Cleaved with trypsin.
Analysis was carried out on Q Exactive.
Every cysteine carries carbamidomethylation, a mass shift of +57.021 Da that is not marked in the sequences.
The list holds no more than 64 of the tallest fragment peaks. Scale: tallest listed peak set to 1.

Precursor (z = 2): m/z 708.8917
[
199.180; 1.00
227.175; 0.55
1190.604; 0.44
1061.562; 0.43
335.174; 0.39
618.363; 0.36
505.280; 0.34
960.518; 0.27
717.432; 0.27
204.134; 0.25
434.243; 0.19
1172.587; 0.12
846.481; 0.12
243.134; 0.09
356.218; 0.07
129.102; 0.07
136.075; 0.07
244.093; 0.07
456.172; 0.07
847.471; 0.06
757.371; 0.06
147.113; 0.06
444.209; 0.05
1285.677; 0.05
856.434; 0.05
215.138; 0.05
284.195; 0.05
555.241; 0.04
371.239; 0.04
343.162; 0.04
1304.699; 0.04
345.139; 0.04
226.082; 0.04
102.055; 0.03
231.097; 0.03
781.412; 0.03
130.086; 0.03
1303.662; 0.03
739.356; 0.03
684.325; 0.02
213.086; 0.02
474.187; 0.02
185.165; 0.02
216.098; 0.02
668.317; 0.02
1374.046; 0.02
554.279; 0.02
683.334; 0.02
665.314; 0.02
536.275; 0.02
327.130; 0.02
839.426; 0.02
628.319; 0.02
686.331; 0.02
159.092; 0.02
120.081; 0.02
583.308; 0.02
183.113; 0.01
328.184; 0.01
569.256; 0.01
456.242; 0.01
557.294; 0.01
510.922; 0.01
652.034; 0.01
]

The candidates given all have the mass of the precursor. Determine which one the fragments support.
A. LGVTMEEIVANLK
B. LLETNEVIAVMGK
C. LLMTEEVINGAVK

Candidate B, LLETNEVIAVMGK.

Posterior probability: 99%
Ion assignments: a2 at 199.18 | b2 at 227.18 | y11 at 1190.60 | y10 at 1061.56 | y3 at 335.17 | y6 at 618.36 | y5 at 505.28 | y9 at 960.52 | y7 at 717.43 | y2 at 204.13 | y4 at 434.24 | y8 at 846.48 | LE internal at 243.13 | b3 at 356.22 | y1-H2O at 129.10 | NE internal at 244.09 | y1 at 147.11 | TNEV internal at 444.21 | y12-H2O at 1285.68 | LE-CO internal at 215.14 | VIA internal at 284.20 | NEV internal at 343.16 | ETN internal at 345.14 | NE-H2O internal at 226.08 | imm(E) at 102.06 | ET internal at 231.10 | b7-H2O at 781.41 | y1-NH3 at 130.09 | ET-H2O internal at 213.09 | ETNE internal at 474.19 | TN internal at 216.10 | b5-NH3 at 554.28 | ETN-H2O internal at 327.13 | NEVI internal at 456.24